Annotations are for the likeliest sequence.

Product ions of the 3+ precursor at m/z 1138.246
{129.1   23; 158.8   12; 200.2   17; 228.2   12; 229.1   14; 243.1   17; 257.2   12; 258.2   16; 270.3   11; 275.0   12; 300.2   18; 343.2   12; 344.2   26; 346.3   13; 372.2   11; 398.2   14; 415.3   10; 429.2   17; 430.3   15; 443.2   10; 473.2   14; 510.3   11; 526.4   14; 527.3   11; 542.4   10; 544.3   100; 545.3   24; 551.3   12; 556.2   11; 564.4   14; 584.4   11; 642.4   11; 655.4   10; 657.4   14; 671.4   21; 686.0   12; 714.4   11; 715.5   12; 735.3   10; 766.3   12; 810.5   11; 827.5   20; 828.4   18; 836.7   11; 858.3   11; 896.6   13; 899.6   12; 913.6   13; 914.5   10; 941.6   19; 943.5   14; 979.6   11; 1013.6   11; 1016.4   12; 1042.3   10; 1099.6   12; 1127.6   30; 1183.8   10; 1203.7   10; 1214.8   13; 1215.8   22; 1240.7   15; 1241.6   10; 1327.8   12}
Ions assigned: y3+ (346.3); y5+ (544.3); y6+ (657.4); y8+ (899.6); y12+ (1327.8); y26+++ (943.5); b2+ (229.1); b3+ (344.2); b6+ (714.4); b8+ (941.6); b10+ (1127.6); b10++ (564.4); b11+ (1240.7); b15++ (836.7); y1-H2O+ (129.1); y2-H2O+ (257.2); y2-NH3+ (258.2); b7-H2O+ (810.5); b15-H2O++ (827.5); y10+ or a10+ (1099.6); y5+ M+1 (545.3); b11+ M+1 (1241.6)
Proposed sequence: IDDLEKNIADLMTQAGVEELDAENKIPTAQK
Confidence: high, 99%
Other possibilities: nothing close
Molecular formula: C145H242N38O54S | Monoisotopic mass: 3411.7079 Da | Species: Rattus norvegicus

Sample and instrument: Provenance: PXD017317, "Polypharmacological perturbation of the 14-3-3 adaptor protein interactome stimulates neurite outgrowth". The sample was obtained from Rattus norvegicus. Recorded for this sample: material: cortical neuron lysate; time: 7 days in vitro; extract: GST-14-3-3 epsilon pull-down. The digesting enzyme was trypsin. Acquisition was done on Orbitrap Fusion. The fragment scans are low resolution (about ±0.5 m/z).